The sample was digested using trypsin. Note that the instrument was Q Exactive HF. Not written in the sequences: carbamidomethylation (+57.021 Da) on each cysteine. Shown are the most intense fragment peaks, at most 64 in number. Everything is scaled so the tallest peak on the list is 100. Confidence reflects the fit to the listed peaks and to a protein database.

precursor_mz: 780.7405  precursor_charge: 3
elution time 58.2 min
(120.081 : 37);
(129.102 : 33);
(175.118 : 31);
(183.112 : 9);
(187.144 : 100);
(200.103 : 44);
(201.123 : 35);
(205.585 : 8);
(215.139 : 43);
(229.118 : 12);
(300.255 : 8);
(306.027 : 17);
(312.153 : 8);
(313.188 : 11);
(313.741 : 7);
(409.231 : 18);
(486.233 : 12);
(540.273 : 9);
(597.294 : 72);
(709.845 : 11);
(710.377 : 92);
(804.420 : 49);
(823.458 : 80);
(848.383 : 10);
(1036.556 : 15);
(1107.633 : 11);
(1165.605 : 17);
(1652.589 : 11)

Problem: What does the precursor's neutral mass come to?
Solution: 2339.200 Da, from (m/z − 1.00728) × 3.

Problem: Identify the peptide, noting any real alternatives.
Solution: TIIDKSSEMGIENVILGMPHR, confident, 99%

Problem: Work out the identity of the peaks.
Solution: 175.12 -> y1; 409.23 -> y3; 540.27 -> y4; 597.29 -> y5; 710.38 -> y6; 823.46 -> y7; 1036.56 -> y9; 1165.61 -> y10; 215.14 -> b2; 709.85 -> b13²⁺; 187.14 -> a2; 201.12 -> ID-CO internal; 229.12 -> ID internal

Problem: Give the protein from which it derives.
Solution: 2-oxoglutarate dehydrogenase-like, mitochondrial (OGDHL, Q9ULD0), residues 279 to 299.

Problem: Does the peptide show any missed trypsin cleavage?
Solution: Missed cleavage count: 1; located after K5.

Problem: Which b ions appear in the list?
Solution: b2 and b13.

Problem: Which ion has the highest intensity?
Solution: Assignment for m/z 187.144: a2, i.e. the first 2 residues (TI), charge 1+, minus CO.